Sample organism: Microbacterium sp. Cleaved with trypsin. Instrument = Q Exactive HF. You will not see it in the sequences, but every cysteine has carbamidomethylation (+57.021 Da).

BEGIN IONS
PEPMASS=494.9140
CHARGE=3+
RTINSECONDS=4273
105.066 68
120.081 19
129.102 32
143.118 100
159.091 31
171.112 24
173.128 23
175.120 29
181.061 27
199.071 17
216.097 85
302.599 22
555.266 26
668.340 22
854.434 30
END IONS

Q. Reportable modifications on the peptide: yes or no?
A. None to report.

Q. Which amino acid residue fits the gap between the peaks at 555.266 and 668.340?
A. Observed difference: 113.074. Matching residue: leucine or isoleucine (L/I). Residue mass: 113.084.

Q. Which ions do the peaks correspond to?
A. 175.12 y1 +R, 555.27 y4 +HQD, 668.34 y5 +I, 854.43 y6 +W, 216.10 b2 +SQ, 199.07 b2-NH3, 159.09 imm W

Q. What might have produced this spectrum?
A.
1. SQVWQWIHQDR, probability 99%

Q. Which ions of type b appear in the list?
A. b2.

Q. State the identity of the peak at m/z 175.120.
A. The peak at m/z 175.120 is y1: the last residue (R), charge 1+.

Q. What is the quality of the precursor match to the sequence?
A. The calculated m/z equals 494.9127; accordingly, the error equals +2.5 ppm.

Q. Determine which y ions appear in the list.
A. y1, y4, y5 and y6.